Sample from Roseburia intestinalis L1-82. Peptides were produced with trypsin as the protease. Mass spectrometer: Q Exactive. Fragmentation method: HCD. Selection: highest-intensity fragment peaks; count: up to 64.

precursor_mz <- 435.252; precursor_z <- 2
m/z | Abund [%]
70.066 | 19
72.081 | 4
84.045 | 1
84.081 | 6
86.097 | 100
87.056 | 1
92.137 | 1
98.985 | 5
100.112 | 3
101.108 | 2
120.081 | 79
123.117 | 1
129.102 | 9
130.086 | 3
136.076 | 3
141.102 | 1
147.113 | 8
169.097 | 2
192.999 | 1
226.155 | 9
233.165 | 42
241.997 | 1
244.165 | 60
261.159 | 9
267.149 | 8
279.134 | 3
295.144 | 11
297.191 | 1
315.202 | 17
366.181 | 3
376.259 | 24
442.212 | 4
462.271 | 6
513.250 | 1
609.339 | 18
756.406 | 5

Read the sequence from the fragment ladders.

The neutral mass is 868.489 Da for the 2+ precursor at m/z 435.252.

y ladder (C-terminus first), start = water + proton (19.018):
y1 147.113: +128.095 = K
y2 244.165: +97.052 = P
y3 315.202: +71.037 = A
y4 462.271: +147.069 = F
y5 609.339: +147.068 = F
y6 756.406: +147.067 = F
Whole peptide (MH+) minus the last y ion: 113.09 = L/I

Assigned peptide LFFFAPK, theoretical mass 868.485 Da. The ladders do not distinguish L from I.

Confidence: firm, 99%
Fragment ions:
70.066	imm P
84.081	imm K-NH3
86.097	imm L/I
101.108	imm K
120.081	imm F
129.102	y1-H2O+
130.086	y1-NH3+
141.102	internal-AP-CO
147.113	y1+
169.097	internal-AP
226.155	y2-H2O+
233.165	a2+
244.165	y2+
261.159	b2+
267.149	internal-FF-CO
295.144	internal-FF
297.191	y3-H2O+
315.202	y3+
366.181	internal-FFA
442.212	internal-FFF
462.271	y4+
513.250	internal-FFFA
609.339	y5+
756.406	y6+